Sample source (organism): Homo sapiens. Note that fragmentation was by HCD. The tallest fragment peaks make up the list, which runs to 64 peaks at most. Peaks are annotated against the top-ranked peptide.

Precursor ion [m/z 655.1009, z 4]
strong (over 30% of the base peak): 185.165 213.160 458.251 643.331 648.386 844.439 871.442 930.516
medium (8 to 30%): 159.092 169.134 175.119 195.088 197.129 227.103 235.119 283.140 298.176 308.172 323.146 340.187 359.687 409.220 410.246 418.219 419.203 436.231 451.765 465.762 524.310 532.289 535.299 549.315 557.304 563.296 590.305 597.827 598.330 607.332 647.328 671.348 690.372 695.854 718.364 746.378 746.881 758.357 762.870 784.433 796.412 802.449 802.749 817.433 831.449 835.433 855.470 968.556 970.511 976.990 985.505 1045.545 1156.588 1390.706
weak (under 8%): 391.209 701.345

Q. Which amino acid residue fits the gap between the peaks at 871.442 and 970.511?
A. A gap of 99.069 fits valine (V), residue mass 99.068.

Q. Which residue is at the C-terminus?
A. Arginine, written R.

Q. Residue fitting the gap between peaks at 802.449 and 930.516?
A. Delta = 128.067; match: glutamine (Q) (residue mass 128.059).

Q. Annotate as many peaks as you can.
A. 175.119 -> y1 +R, 458.251 -> y3 +PW, 643.331 -> y5 +GQ, 758.357 -> y6 +D, 871.442 -> y7 +L, 970.511 -> y8 +V, 1156.588 -> y9 +W, 647.328 -> y10++ +H, 1390.706 -> y11 +P, 695.854 -> y11++, 746.378 -> y12++ +T, 844.439 -> y14++ +PV, 563.296 -> y14+++, 985.505 -> y17++ +PGQ, 213.160 -> b2 +VL, 535.299 -> b5 +QGH, 648.386 -> b6 +I, 802.449 -> b8 +PG, 930.516 -> b9 +Q, 465.762 -> b9++, 835.433 -> y14-H2O++, 976.990 -> y17-NH3++, 185.165 -> a2, 169.134 -> int. PV-CO, 195.088 -> int. GH, 197.129 -> int. PV, 235.119 -> int. PH, 283.140 -> int. PGQ, 298.176 -> int. PVT, 308.172 -> int. GHI, 323.146 -> int. QGH, 436.231 -> int. LQGH, 532.289 -> int. PVTPH, 718.364 -> int. PVTPHW, 159.092 -> imm. W, 746.881 -> y12++ 13C

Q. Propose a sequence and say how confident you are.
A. VLQGHIPGQPVTPHWVLDGQPWR 99%

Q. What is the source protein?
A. Disintegrin and metalloproteinase domain-containing protein 33 (ADAM33, Q9BZ11), residues 30 to 52.